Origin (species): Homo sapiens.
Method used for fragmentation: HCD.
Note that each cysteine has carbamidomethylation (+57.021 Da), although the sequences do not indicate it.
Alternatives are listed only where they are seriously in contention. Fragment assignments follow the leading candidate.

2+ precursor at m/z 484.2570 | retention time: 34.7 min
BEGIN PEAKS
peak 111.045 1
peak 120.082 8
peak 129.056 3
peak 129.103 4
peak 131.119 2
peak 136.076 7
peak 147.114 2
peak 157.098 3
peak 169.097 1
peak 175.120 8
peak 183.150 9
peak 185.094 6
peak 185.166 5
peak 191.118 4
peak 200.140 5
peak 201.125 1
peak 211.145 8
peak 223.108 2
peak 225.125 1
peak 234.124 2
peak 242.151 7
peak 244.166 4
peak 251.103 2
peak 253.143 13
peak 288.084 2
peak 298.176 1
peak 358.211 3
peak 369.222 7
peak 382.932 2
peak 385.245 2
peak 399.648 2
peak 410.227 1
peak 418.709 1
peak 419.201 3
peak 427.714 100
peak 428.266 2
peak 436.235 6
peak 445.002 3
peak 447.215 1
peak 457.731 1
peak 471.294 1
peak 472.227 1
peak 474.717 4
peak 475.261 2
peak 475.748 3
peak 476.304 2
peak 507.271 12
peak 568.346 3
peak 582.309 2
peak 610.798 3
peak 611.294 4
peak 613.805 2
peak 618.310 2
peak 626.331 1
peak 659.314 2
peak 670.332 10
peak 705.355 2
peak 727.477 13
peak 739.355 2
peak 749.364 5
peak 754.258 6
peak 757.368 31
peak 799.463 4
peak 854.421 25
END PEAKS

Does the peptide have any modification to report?
No modification to report.

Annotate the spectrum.
175.120 y1+ | 436.235 y3+ | 507.271 y4+ | 670.332 y5+ | 757.368 y6+ | 854.421 y7+ | 427.714 y7++ | 211.145 b2+ | 298.176 b3+ | 739.355 y6-H2O+ | 418.709 y7-H2O++ | 183.150 a2+ | 475.748 prec-NH3++ | 157.098 int(PS-CO) | 185.094 int(PS) | 223.108 int(SY-CO) | 251.103 int(SY) | 120.082 F immonium | 136.076 Y immonium

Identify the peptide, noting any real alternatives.
IPSYAFNR 99%